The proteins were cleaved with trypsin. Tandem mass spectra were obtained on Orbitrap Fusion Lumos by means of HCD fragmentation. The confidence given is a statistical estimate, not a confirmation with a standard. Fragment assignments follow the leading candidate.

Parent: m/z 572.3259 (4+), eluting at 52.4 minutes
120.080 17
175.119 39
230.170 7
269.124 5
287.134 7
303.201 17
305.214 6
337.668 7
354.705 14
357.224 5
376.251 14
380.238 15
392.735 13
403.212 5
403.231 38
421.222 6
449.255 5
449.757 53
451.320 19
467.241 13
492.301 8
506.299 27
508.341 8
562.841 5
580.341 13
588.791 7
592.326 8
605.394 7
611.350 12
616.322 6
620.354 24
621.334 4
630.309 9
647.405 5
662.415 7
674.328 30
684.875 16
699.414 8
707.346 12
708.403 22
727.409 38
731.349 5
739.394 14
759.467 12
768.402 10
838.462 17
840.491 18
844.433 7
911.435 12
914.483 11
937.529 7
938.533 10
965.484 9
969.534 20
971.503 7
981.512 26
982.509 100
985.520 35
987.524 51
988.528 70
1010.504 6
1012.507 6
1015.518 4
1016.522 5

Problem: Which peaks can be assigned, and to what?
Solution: 451.320 -> y1 +K[TMTpro], 611.350 -> y2 +C[Carbamidomethyl], 708.403 -> y3 +P, 354.705 -> y3^2, 403.231 -> y4^2 +P, 647.405 -> b4, 392.735 -> b5^2 +H, 449.757 -> b6^2 +N, 506.299 -> b7^2 +I, 562.841 -> b8^2 +I, 620.354 -> b9^2 +D, 684.875 -> b10^2 +E, 838.462 -> b13^2 +LPP, 305.214 -> cleaved tag

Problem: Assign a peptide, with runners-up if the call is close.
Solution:
#1 [TMTpro]-IATGHNIIDELPPC[Carbamidomethyl]K[TMTpro], almost certain

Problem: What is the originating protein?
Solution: Synaptophysin-like protein 1 (SYPL1, Q16563), residues 180 to 194.